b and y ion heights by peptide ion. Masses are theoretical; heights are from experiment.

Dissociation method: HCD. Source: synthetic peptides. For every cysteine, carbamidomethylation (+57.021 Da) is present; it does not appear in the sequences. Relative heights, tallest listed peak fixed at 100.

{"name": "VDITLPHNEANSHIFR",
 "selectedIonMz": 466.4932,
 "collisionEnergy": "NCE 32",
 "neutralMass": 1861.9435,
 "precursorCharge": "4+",
 "ions": [[661.3234, 100, "y11++"], [441.2180, 56, "y11+++"], [612.7971, 52, "y10++"], [1087.5280, 36, "y9"], [408.8671, 23, "y10+++"], [215.1026, 17, "b2"], [544.2676, 15, "y9++"], [435.2714, 14, "y3"], [844.4424, 13, "y7"], [768.3893, 12, "y13++"], [322.1874, 10, "y2"], [973.4850, 10, "y8"], [773.4053, 9, "y6"], [659.3624, 8, "y5"], [572.3303, 7, "y4"], [175.1190, 5, "y1"], [478.9128, 5, "y12+++"], [717.8655, 5, "y12++"], [1224.5868, 5, "y10"], [286.6688, 4, "y4++"], [1321.6396, 4, "y11"], [422.7249, 3, "y7++"], [487.2462, 3, "y8++"], [512.5953, 3, "y13+++"], [387.2063, 2, "y6++"]]}

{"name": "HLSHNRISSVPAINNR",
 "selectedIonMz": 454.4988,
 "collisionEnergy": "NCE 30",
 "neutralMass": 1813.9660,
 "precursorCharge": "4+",
 "ions": [[342.6930, 100, "y6++"], [516.7703, 100, "b9++"], [566.3045, 90, "b10++"], [516.2889, 77, "y4"], [403.2048, 74, "y3"], [587.3260, 72, "y5"], [684.3787, 52, "y6"], [251.1503, 36, "b2"], [650.3495, 35, "b12++"], [473.2543, 18, "b8++"], [175.1190, 10, "y1"], [614.8309, 10, "b11++"], [289.1619, 8, "y2"], [344.8493, 7, "b9+++"], [258.6481, 5, "y4++"], [373.1963, 5, "b6++"], [429.7383, 4, "b7++"], [315.8386, 3, "b8+++"], [338.1823, 3, "b3"], [377.8721, 2, "b10+++"], [1032.5333, 2, "b9"], [1131.6018, 2, "b10"], [238.1242, 1, "b4++"]]}

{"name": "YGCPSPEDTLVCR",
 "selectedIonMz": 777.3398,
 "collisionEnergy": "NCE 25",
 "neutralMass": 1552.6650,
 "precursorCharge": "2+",
 "ions": [[1173.5569, 100, "y10"], [381.1227, 55, "b3"], [667.2974, 45, "y11++"], [989.4720, 39, "y8"], [587.2820, 38, "y10++"], [495.2397, 14, "y8++"], [1076.5040, 9, "y9"], [335.1496, 7, "y2"], [565.2075, 7, "b5"], [648.3497, 6, "y5"], [434.2180, 5, "y3"], [763.3767, 5, "y6"], [538.7557, 3, "y9++"], [175.1190, 2, "y1"], [221.0921, 2, "b2"], [478.1755, 2, "b4"], [547.3021, 2, "y4"], [695.8081, 2, "y12++"], [892.4193, 2, "y7"], [1219.5299, 2, "b11"], [791.3029, 1, "b7"], [906.3298, 1, "b8"], [1120.4615, 1, "b10"]]}

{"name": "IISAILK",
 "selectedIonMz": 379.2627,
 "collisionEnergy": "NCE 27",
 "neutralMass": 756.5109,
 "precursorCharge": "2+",
 "ions": [[531.3501, 100, "y5"], [644.4341, 38, "y6"], [260.1969, 25, "y2"], [227.1754, 15, "b2"], [385.2445, 12, "b4"], [147.1128, 8, "y1"], [373.2809, 4, "y3"], [444.3181, 4, "y4"], [498.3286, 2, "b5"], [314.2074, 1, "b3"]]}

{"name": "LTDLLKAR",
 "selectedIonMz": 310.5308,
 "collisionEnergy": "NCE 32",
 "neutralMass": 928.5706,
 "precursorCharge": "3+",
 "ions": [[487.3351, 100, "y4"], [374.2510, 81, "y3"], [175.1190, 68, "y1"], [600.4191, 51, "y5"], [246.1561, 32, "y2"], [715.4461, 20, "y6"], [358.2267, 12, "y6++"], [300.7132, 10, "y5++"], [330.1660, 10, "b3"], [408.7505, 7, "y7++"], [244.1712, 5, "y4++"]]}